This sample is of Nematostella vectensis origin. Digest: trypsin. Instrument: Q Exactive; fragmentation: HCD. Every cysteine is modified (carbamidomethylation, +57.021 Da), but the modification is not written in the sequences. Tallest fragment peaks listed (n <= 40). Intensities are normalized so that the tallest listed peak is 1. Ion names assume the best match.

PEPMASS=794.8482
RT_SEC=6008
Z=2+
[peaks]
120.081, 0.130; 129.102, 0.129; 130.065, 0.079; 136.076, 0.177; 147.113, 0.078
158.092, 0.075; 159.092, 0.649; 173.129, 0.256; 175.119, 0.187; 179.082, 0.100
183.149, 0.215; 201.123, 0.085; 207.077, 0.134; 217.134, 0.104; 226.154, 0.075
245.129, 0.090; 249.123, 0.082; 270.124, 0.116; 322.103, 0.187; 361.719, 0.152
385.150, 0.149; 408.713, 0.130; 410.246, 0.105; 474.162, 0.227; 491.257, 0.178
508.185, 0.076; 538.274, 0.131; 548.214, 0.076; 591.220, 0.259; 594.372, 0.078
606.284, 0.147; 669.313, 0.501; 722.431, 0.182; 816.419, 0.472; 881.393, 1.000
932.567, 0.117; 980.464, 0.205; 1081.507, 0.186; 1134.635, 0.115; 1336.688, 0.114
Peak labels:
* 175.12 = y1
* 538.27 = y4
* 669.31 = y5
* 881.39 = y7
* 980.46 = y8
* 1081.51 = y9
* 207.08 = b1
* 322.10 = b2
* 508.19 = b3
* 158.09 = y1-NH3
* 591.22 = b4-H2O
* 179.08 = a1
* 173.13 = internal-TV-CO
* 201.12 = internal-TV
* 136.08 = Imm-Y
* 159.09 = Imm-W
Best hit: (carb)-YDWTVPDMPHER
Confidence in the match: 0.90
Modified residues: carbamylation on the N-terminus; Formula: C70H97N19O22S; Calculated monoisotopic mass: 1587.6776 Da; Mass error: +2.7 ppm; Share of listed intensity explained: 56%; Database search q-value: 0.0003; From protein: Protein DD3-3 (NEMVEDRAFT_v1g100529, A7S197); Species: Nematostella vectensis